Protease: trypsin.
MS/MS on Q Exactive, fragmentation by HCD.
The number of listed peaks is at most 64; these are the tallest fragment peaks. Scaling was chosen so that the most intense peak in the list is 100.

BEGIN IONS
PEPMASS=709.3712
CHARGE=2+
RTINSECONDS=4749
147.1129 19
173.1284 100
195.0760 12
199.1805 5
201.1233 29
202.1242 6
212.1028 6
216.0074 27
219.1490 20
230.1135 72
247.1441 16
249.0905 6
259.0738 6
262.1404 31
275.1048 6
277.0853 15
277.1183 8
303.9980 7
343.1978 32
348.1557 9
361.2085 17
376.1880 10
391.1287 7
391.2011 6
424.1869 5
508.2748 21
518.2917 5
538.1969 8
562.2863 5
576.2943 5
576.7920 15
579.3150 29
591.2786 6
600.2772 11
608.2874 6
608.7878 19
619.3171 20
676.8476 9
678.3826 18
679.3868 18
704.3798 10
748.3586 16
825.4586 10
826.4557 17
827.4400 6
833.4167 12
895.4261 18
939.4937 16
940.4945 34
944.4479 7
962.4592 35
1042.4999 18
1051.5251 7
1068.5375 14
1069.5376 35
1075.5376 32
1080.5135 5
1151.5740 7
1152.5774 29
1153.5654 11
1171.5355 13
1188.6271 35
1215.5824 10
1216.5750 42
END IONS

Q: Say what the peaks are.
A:
147.1129: y1
518.2917: y5
704.3798: y6
833.4167: y7
962.4592: y8
1075.5376: y9
1188.6271: y10
230.1135: b2
343.1978: b3
944.4479: y8-H2O
212.1028: b2-H2O

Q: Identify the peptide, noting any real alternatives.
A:
#1 TQLIEEWANSVK [99%]
Probable co-eluting peptide: TVM(+15.99)ENFVAFVDK (2+), giving b2 201.1233, y2 262.1404, y3 361.2085, y4 508.2748, y5 579.3150, y6 678.3826, y8 939.4937, y9 1068.5375